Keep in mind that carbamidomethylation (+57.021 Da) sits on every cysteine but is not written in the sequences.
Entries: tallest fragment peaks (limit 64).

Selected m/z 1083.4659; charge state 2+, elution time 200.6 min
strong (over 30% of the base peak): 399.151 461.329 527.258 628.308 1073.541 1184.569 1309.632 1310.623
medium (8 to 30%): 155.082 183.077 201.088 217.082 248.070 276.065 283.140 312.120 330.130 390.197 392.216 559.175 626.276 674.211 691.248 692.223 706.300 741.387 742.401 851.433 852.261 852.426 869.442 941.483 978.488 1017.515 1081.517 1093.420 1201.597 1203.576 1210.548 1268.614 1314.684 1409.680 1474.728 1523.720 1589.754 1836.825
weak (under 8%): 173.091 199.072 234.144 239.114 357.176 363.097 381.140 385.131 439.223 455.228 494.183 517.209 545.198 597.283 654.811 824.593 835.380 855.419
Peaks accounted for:
390.197 → y5+
527.258 → y6+
628.308 → y7+
741.387 → y8+
869.442 → y9+
1073.541 → y11+
1201.597 → y12+
1314.684 → y13+
1474.728 → y14+
1589.754 → y15+
1836.825 → y17+
201.088 → b2+
330.130 → b3+
692.223 → b6+
852.261 → b7+
851.433 → y9-H2O+
852.426 → y9-NH3+
1184.569 → y12-NH3+
183.077 → b2-H2O+
312.120 → b3-H2O+
399.151 → b4-H2O+
559.175 → b5-H2O+
674.211 → b6-H2O+
173.091 → a2+
199.072 → internal ES-H2O
217.082 → internal ES
239.114 → internal TH
248.070 → internal SC
276.065 → internal CD
363.097 → internal SCD
517.209 → internal DCLQ
Peptide call: EAESCDCLQGFQLTHSLGGG
How sure: 0.99
Lower-ranked matches: none in contention
Formula: C88H136N26O34S2; Precursor mass error: +0.9 ppm; Bond coverage: 12 of 19

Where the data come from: Sample organism: Homo sapiens. The sample: strain: U2OS; material: whole cell lysate; method: SILAC (light vs heavy arginine), Q Exactive Top10 DDA. The peptide ions were fragmented by HCD.